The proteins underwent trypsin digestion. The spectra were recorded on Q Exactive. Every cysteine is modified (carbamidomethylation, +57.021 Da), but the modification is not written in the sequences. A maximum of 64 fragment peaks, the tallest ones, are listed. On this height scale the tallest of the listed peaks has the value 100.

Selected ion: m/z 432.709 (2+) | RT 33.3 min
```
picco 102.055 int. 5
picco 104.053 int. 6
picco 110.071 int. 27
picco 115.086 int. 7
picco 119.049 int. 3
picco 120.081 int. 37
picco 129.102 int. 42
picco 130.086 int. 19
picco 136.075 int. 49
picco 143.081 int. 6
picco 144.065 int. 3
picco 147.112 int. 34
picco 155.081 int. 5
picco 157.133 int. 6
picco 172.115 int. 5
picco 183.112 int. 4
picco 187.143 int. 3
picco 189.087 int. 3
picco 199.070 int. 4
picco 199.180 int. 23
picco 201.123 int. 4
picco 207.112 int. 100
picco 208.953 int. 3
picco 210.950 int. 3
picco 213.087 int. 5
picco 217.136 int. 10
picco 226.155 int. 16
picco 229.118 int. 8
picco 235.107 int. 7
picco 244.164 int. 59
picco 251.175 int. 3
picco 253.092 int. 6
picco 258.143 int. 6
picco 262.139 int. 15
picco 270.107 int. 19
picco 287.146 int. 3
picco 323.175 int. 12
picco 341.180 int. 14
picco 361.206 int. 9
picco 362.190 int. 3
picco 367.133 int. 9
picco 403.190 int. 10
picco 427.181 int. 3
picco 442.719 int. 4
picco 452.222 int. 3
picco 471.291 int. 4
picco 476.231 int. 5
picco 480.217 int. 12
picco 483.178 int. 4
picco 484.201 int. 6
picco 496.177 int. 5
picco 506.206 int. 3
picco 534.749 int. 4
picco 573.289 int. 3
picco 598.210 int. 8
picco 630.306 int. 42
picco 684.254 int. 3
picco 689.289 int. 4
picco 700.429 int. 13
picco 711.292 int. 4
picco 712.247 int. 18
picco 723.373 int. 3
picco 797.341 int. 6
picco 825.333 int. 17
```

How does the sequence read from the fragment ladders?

From precursor m/z 432.709 and charge 2+, the neutral mass comes to 863.403 Da.

Here is the y series, read from the C-terminus and starting from water plus a proton (19.018):
y1 147.112: +128.094 = K
y2 262.139: +115.027 = D
y3 361.206: +99.067 = V
y4 476.231: +115.025 = D
y5 573.289: +97.058 = P
y6 630.306: +57.017 = G
End of the y ladder to MH+: 234.10 = maybe A + Y, or F + S, or H + P; order not shown

What the steps support is [234.10]GPDVDK; they leave the rest open.

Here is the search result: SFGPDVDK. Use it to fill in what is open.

SF weighs 234.100, for the gap of 234.10.
The whole peptide comes to 863.402 Da, against 863.403 measured.

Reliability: 99%
Labelled peaks: 207.112 [a2]; 630.306 [y6]; 129.102 [y1-H2O]; 120.081 [imm. F]; 147.112 [y1]; 270.107 [int(GPD)]; 130.086 [y1-NH3]; 262.139 [y2]; 361.206 [y3]; 235.107 [b2]; 476.231 [y4]; 427.181 [int(PDVD)]; 573.289 [y5]; 287.146 [y5(2+)]